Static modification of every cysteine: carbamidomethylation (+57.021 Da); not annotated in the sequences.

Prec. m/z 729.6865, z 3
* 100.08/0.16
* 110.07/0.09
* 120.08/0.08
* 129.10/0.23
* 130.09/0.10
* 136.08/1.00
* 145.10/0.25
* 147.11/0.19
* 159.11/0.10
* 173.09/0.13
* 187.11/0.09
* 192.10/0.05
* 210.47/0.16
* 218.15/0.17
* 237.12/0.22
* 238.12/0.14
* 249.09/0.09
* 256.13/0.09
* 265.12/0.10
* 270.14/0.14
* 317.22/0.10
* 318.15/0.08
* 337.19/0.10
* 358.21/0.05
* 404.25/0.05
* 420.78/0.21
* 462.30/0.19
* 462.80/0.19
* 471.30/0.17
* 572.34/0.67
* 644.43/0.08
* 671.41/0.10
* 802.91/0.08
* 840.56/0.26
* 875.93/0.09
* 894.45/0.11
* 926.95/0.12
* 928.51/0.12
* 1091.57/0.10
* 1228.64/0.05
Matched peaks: 147.11: y1 +K | 218.15: y2 +A | 317.22: y3 +V | 159.11: y3^2+ | 404.25: y4 +S | 572.34: y6 +PA | 671.41: y7 +V | 928.51: y9 +EQ | 1091.57: y10 +Y | 1228.64: y11 +H | 875.93: y15^2+ | 173.09: b2 +AT | 129.10: y1-18 | 130.09: y1-17 | 318.15: b3-18 | 145.10: a2 | 187.11: internal SV | 237.12: internal TY-28 | 238.12: internal PAS-18 | 249.09: internal TM[Oxidation] | 256.13: internal PAS | 265.12: internal TY | 110.07: H immonium | 120.08: F immonium | 136.08: Y immonium
First choice: ATYTM[Oxidation]IFDHYEQVPASVAK
How sure: 0.99
Modifications: oxidation on M5; Mass error: +1.0 ppm; Explained intensity: 68%; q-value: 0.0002; Taxon: Clostridioides difficile; Precursor neutral mass: 2186.038 Da

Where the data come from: This sample is of Clostridioides difficile 630 origin. Recorded for this sample: strain: 630; material: spores; extract: total spore proteins, urea 8 M. Protease for the digest: trypsin. Setup: Q Exactive HF, HCD.